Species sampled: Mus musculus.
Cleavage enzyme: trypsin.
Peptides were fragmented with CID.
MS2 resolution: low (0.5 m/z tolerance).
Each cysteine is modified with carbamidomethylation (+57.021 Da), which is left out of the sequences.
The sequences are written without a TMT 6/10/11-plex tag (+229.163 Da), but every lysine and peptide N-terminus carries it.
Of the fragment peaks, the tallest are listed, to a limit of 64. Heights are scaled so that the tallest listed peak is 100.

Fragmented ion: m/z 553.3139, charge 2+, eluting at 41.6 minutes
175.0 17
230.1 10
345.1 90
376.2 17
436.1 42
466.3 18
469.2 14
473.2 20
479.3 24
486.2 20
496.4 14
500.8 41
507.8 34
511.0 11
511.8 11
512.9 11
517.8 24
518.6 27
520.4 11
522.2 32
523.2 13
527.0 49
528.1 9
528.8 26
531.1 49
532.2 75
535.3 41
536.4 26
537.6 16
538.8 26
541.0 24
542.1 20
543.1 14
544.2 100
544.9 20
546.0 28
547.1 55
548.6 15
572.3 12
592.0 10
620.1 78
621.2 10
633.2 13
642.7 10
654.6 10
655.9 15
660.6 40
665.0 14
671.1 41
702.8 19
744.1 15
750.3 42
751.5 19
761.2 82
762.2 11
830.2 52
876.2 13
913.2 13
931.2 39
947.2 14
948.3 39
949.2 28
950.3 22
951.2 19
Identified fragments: 544.2 precursor-H2O^2 | 345.1 b1 | 761.2 y6 | 620.1 b3 | 830.2 b5 | 931.2 b6 | 486.2 y4 | 473.2 b2 | 175.0 y1 | 633.2 y5 | 913.2 b6-H2O | 762.2 y6 13C | 621.2 b3 13C | 592.0 a3
Putative IDs:
  DQFPLTR	good
Modifications: only the fixed ones
Chemical formula: C47[13C]4H81N12[15N]O14
Theoretical neutral mass: 1104.6130 Da
Mass error: +0.2 ppm
Share of listed intensity explained: 31%
Cleavages seen: 5 of 6
Source protein: Striated muscle-specific serine/threonine-protein kinase (Speg, Q62407)
Organism: Mus musculus